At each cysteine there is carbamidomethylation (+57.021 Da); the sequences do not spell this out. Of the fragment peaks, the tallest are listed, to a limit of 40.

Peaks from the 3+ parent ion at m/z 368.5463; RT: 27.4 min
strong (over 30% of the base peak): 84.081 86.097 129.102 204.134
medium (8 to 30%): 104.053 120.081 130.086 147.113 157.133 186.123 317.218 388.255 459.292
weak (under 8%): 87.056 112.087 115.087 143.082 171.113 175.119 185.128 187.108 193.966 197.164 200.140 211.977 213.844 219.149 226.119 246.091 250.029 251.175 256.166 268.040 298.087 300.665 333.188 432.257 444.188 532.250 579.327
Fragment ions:
- y1, 147.113
- y2, 204.134
- y3, 317.218
- y4, 388.255
- y5, 459.292
- b2, 200.140
- b5, 532.250
- y1-H2O, 129.102
- y1-NH3, 130.086
- y2-H2O, 186.123
- y2-NH3, 187.108
- internal-AA-CO, 115.087
- internal-AA, 143.082
- internal-LA-CO, 157.133
- internal-LG, 171.113
- internal-LA, 185.128
- internal-MN, 246.091
- internal-LAA, 256.166
- K-NH3 immonium, 84.081
- L/I immonium, 86.097
- N immonium, 87.056
- M immonium, 104.053
Peptide call: AKMNSLAALGK [99%]
Modified residues: none
Chemical formula: C47H86N14O14S
Calculated mass: 1102.6169 Da
Mass error: +0.2 ppm
Matched intensity: 82%
Cleavages seen: 7 of 10
Source protein: Probable fructose-bisphosphate aldolase class 1 (SAMN04488557_0846, A0A1I7MZJ4)
Precursor neutral mass: 1102.617 Da

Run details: The origin of the sample is Hyphomicrobium sp. MC8b. The sample: strain: MC8b; material: cells; medium: mineral minimal medium; time: exponential phase; genome: PRJEB40967. The protein sample was treated with trypsin for digestion. Analysis was carried out on Q Exactive HF.